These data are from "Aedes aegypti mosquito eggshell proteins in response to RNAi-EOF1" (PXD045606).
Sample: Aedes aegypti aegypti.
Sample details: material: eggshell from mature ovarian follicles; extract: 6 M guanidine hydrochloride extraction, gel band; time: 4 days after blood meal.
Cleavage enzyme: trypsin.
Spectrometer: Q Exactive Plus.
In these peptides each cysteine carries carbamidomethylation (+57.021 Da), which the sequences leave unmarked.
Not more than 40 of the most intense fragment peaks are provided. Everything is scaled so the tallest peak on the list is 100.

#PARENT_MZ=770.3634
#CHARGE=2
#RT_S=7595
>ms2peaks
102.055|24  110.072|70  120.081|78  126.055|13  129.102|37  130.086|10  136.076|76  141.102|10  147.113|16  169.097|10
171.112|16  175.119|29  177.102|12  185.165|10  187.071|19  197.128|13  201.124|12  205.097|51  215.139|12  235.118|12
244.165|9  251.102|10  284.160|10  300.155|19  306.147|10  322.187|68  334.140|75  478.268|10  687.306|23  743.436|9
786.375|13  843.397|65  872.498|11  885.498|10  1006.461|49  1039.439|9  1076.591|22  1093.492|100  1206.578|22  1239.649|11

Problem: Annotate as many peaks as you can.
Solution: {"175.119": "y1+ +R", "322.187": "y2+ +F", "687.306": "y5+ +YSD", "786.375": "y6+ +V", "843.397": "y7+ +G", "1006.461": "y8+ +Y", "1093.492": "y9+ +S", "1206.578": "y10+ +I", "205.097": "b2+ +FG", "334.140": "b3+ +E", "177.102": "a2+", "306.147": "a3+", "187.071": "GE internal", "201.124": "IS internal", "251.102": "SY internal", "300.155": "GEI internal", "102.055": "immonium E", "120.081": "immonium F", "136.076": "immonium Y"}

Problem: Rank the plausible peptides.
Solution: FGEISYGVYSDFR
P(correct): 90%

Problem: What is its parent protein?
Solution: Serpin domain-containing protein (5565795, A0A903VC69), residues 317 to 329; the same sequence is also encoded elsewhere (other genes: 3).

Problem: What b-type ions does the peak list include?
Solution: b2 and b3.